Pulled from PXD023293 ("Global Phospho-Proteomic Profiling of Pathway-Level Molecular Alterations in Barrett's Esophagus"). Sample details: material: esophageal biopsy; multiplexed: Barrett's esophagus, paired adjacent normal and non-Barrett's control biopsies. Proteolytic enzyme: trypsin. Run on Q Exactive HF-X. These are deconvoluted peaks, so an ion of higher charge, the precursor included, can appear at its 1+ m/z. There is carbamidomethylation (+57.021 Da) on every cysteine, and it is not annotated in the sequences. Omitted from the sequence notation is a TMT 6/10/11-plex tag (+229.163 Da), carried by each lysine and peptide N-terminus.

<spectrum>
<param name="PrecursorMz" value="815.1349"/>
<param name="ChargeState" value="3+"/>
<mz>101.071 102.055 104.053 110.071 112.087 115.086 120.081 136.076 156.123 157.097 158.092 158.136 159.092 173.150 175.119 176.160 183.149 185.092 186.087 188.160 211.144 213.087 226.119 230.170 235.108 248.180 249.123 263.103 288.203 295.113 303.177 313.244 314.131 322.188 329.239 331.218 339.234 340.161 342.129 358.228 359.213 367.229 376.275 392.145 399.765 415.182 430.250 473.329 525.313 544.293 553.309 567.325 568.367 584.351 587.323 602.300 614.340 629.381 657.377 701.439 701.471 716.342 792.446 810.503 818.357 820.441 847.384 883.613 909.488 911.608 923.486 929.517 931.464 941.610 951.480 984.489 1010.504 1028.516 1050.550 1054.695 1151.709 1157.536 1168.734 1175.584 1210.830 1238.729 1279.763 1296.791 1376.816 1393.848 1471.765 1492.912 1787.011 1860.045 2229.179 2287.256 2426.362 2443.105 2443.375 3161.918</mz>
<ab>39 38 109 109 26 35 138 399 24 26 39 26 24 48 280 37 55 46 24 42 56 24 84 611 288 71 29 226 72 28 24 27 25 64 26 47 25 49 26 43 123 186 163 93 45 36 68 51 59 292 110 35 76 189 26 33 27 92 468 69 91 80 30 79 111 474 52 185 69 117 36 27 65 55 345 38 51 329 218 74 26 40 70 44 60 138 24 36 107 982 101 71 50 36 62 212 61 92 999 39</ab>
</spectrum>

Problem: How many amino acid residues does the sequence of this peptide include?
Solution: Its length is 17 residues.

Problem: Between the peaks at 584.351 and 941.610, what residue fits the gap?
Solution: A gap of 357.259 fits lysine (K) with a TMT 6/10/11-plex tag, residue mass 357.258.

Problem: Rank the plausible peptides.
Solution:
* EANIYMVPQNIKPALQR	confident

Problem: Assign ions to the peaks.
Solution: 101.071 Q immonium; 102.055 E immonium; 104.053 M immonium; 112.087 R-NH3 immonium; 136.076 Y immonium; 158.092 y1-NH3; 175.119 y1; 186.087 int(AN); 226.119 int(PQ); 230.170 whole tag; 295.113 int(YM); 303.177 y2; 331.218 a1; 340.161 int(PQN); 359.213 b1; 430.250 b2; 544.293 b3; 567.325 y5-NH3; 584.351 y5; 629.381 a4; 657.377 b4; 792.446 a5; 810.503 int(PQNIK); 820.441 b5; 923.486 a6; 941.610 y6; 951.480 b6; 1050.550 b7; 1054.695 y7; 1151.709 y8-NH3; 1168.734 y8; 1279.763 y9-NH3; 1296.791 y9; 1376.816 y10-NH3; 1393.848 y10; 1492.912 y11; 1787.011 y13; 1860.045 b12; 2443.375 p

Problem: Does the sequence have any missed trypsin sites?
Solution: No, none.